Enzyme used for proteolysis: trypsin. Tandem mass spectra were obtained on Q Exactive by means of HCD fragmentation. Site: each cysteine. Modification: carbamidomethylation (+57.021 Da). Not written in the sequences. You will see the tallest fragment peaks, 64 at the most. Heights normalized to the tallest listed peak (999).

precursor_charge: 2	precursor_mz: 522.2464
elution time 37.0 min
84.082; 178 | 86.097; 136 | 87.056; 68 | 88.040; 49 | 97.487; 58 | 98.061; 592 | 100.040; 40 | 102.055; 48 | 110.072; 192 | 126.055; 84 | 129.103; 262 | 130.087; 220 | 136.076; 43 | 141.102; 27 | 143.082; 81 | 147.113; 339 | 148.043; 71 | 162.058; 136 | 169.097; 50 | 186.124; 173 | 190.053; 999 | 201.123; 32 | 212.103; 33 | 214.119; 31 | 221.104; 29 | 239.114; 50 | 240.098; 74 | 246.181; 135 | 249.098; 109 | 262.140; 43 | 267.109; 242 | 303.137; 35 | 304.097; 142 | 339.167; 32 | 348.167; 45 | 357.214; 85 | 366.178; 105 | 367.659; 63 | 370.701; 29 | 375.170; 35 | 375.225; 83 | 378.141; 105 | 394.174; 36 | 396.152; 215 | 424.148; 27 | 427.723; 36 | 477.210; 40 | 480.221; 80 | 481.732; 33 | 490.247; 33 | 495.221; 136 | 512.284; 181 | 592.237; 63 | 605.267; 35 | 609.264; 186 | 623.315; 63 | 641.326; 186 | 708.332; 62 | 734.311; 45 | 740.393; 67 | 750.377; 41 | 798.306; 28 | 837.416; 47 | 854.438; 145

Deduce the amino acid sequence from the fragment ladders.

Neutral mass 1042.478 Da (precursor m/z 522.2464, 2+).

From a start of water plus a proton (19.018), the y ions read from the C-terminal end:
y1 147.113: +128.095 = K
y2 246.181: +99.068 = V
y3 375.225: +129.044 = E
y4 512.284: +137.059 = H
y5 641.326: +129.042 = E
y6 740.393: +99.067 = V
y7 854.438: +114.045 = N
The whole peptide (MH+) lies 189.05 above the last y ion, matching M(+15.99) with the terminal +42.01

b ladder as read from the N-terminus, with a proton (1.007) as the base:
b1 190.053: +189.046 = M(+15.99) with the terminal +42.01
b2 304.097: +114.044 = N
b 798.306: +494.209 = an open gap
Gap from the last b ion to MH+ - H2O: 227.17 = a gap consistent with K + V

With a calculated mass of 1042.475 Da, (ac)-M(ox)NVEHEVK is the matched peptide.

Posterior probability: 0.99
Interpreted peaks: 84.082: Imm-K-NH3; 87.056: Imm-N; 102.055: Imm-E; 110.072: Imm-H; 129.103: y1-H2O; 130.087: y1-NH3; 147.113: y1; 162.058: a1; 186.124: internal NV-CO; 190.053: b1; 214.119: internal NV; 239.114: internal EH-CO; 240.098: b2-CH4SO; 246.181: y2; 249.098: internal EH-H2O; 267.109: internal EH; 304.097: b2; 339.167: b3-CH4SO; 348.167: internal VEH-H2O; 357.214: y3-H2O; 366.178: internal VEH; 370.701: y6^2+; 375.170: a3; 375.225: y3; 378.141: internal EHE-H2O; 396.152: internal EHE; 427.723: y7^2+; 480.221: internal NVEH; 490.247: precursor-CH4SO^2+; 495.221: internal VEHE; 512.284: y4; 605.267: b5-CH4SO; 623.315: y5-H2O; 641.326: y5; 734.311: b6-CH4SO; 740.393: y6; 798.306: b6; 837.416: y7-NH3; 854.438: y7